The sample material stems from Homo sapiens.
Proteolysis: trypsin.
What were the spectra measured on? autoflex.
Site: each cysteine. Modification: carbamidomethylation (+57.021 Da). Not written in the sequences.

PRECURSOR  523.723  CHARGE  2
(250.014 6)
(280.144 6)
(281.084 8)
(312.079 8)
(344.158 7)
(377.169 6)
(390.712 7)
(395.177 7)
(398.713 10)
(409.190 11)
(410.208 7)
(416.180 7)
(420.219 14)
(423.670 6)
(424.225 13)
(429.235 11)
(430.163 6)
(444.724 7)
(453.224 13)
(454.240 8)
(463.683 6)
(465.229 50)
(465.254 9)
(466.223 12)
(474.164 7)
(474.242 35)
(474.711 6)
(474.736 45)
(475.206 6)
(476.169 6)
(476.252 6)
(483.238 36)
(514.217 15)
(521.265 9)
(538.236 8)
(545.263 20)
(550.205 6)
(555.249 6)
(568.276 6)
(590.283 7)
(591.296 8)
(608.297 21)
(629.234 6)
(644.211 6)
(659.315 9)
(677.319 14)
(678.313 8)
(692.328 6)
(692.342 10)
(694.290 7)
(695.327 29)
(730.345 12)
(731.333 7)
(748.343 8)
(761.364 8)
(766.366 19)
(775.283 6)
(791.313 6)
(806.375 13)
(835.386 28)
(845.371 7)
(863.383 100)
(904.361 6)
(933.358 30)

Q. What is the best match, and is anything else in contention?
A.
1. LS(ph)ASSTGSTR (0.95)

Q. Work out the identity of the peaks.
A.
* 281.084 = b2
* 420.219 = y4
* 474.736 = prec-H3PO4++
* 521.265 = y5
* 590.283 = y6-H2O
* 608.297 = y6
* 677.319 = y7-H2O
* 695.327 = y7
* 766.366 = y8
* 835.386 = y9-H3PO4
* 933.358 = y9

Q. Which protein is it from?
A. Breast cancer anti-estrogen resistance protein 1 (BCAR1, P56945), residues 427 to 436.

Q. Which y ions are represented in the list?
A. y4, y5, y6, y7, y8 and y9.

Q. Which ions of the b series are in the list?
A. b2.